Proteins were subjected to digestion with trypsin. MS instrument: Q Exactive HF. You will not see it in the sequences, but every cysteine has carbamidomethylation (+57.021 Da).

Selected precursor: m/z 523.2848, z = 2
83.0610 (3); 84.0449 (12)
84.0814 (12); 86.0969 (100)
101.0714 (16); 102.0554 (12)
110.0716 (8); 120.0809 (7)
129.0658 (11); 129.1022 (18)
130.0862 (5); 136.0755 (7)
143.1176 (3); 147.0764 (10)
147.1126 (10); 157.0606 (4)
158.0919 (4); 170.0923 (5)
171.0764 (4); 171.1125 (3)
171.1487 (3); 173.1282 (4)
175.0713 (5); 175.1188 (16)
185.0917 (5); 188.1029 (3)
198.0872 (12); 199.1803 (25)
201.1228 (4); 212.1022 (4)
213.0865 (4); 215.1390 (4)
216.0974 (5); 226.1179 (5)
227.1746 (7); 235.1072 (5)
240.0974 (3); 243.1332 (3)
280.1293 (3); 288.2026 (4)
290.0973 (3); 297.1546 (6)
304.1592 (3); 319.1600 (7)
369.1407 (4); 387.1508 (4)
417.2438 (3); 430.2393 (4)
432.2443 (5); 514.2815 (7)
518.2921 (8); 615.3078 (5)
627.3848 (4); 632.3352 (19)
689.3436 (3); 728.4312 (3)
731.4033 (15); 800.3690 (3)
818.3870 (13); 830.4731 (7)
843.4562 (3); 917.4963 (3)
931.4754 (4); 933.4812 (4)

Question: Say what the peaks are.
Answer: y1 +R at 175.1188, y2 +E at 304.1592, y3 +L at 417.2438, y4 +T at 518.2921, y5 +N at 632.3352, y6 +V at 731.4033, y7 +V at 830.4731, y8 +S at 917.4963, b2 +QS at 216.0974, y1-NH3 at 158.0919, y5-NH3 at 615.3078, b2-H2O at 198.0872, b3-H2O at 297.1546, a1 at 101.0714, a2 at 188.1029, p-H2O 2+ at 514.2815, int(TL) at 215.1390, int(LE) at 243.1332, Imm-E-H2O at 84.0449, Imm-L/I at 86.0969, Imm-E at 102.0554

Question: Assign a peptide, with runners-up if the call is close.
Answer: QSVVNTLER [firm]
Further peaks fit a co-eluting peptide: LLEEQLGDK (2+), giving y1 at 147.1126, b2 at 227.1746, y3 at 319.1600, y4 at 432.2443, y6 at 689.3436, y7 at 818.3870, y8 at 931.4754